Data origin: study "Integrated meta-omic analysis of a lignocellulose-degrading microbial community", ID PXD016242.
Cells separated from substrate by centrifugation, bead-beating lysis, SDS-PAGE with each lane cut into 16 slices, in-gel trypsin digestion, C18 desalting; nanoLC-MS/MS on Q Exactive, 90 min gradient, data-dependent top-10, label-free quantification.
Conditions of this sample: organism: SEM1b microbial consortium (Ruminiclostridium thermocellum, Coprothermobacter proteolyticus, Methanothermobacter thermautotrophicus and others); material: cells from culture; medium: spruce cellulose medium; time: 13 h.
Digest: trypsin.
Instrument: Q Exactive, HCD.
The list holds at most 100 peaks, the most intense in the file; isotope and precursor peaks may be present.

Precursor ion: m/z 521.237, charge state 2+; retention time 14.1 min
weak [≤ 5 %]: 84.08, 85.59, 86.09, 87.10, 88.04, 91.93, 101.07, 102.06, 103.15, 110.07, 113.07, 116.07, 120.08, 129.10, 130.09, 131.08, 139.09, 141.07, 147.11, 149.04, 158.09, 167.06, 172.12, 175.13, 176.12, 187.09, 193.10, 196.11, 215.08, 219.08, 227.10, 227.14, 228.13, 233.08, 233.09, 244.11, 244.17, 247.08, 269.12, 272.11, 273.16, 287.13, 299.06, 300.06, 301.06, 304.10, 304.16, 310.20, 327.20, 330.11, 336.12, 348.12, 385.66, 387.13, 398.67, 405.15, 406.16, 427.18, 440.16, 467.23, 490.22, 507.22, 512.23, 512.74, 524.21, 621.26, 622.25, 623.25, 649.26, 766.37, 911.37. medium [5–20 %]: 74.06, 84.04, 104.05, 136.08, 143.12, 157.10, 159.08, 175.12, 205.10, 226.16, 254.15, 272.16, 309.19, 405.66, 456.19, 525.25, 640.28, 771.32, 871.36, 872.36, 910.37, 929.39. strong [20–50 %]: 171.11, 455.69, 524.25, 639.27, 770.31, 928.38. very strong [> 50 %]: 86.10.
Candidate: LGTMDGYER - 0.99
Chemical formula: C43H68N12O16S; Monoisotopic mass: 1040.4597 Da; Intensity explained: 83%; Cleavages seen: 8 of 8; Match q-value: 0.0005; From protein: Adenine phosphoribosyltransferase (apt, B5Y8Y0); Position in protein: 153-161; Order not shown by the fragments: none
Ion assignments:
74.06	imm. T
84.04	imm. E-H2O
86.10	imm. L/I
87.10	imm. L/I+i
88.04	imm. D
102.06	imm. E
104.05	imm. M
131.08	internal-GT-CO
136.08	imm. Y
141.07	internal-GT-H2O
143.12	a2
158.09	y1-NH3
159.08	internal-GT
171.11	b2
172.12	b2+i
175.12	y1
176.12	y1+i
205.10	internal-TM-CO
215.08	internal-TM-H2O
219.08	internal-MD-CO
233.09	internal-TM
244.17	a3
247.08	internal-MD
254.15	b3-H2O
272.16	b3
273.16	b3+i
287.13	y2-NH3
304.10	internal-MDG
304.16	y2
330.11	internal-TMD-H2O
336.12	internal-DGY
348.12	internal-TMD
385.66	y6²⁺
405.15	internal-GTMD
427.18	y7-H2O²⁺
455.69	y8-H2O²⁺
456.19	y8-H2O²⁺+i
467.23	y3
507.22	y4-NH3
512.23	parent-H2O²⁺
512.74	parent-H2O²⁺+i
524.25	y4
525.25	y4+i
621.26	y5-H2O
622.25	y5-NH3
623.25	y5-NH3+i
639.27	y5
640.28	y5+i
770.31	y6
771.32	y6+i
871.36	y7
872.36	y7+i
910.37	y8-H2O
911.37	y8-H2O+i
928.38	y8
929.39	y8+i